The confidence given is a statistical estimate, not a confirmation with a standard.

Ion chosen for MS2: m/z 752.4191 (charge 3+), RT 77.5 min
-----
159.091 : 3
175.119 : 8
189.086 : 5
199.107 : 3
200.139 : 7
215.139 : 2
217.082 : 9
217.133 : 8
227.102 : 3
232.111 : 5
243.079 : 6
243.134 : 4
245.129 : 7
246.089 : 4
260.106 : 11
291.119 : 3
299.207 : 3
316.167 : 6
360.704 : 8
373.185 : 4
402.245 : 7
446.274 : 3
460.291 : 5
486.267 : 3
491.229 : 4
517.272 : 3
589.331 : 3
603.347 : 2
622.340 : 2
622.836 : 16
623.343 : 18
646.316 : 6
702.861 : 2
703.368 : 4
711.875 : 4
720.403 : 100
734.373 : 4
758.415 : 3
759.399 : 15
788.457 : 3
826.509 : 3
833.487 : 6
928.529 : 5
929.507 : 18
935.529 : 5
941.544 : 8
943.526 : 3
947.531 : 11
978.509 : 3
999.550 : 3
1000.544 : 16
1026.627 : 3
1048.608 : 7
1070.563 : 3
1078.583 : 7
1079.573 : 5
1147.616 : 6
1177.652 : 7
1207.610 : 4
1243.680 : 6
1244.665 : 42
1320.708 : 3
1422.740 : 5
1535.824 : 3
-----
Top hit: AKVFKDVFLEMNIPYSVVR (confidence 0.90)
Error: +7.6 ppm
Bonds covered: 13 of 18
Source protein: Complement C5 (C5, P01031)
Residues: 817-835
Protein's organism: Homo sapiens
Neutral mass: 2254.235 Da
Residues the ladder does not order: A1-K2, K5-V7, S16-V18
Annotation:
175.119,y1
200.139,b2
215.139,int. LE-28
243.134,int. LE
246.089,int. MN
299.207,b3
360.704,y6(2+)
446.274,b4
460.291,y4
589.331,b10(2+)
623.343,y5
702.861,b12-18(2+)
703.368,y6-17
711.875,b12(2+)
720.403,y6
734.373,y12(2+)
759.399,b13-18(2+)
788.457,b7
833.487,y7
929.507,y8-18
935.529,b8
947.531,y8
1048.608,b9
1078.583,y9
1177.652,b10
1207.610,y10
1320.708,y11
1422.740,b12
1535.824,b13

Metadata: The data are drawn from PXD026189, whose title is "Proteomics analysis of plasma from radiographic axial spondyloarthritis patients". The sample derives from Homo sapiens. Sample details: material: depleted plasma; time: baseline; treatment: none (pre-treatment); clinical group: axial spondyloarthritis, responder. Peptides were generated by digestion with trypsin. Measurements were performed with Q Exactive HF as the instrument.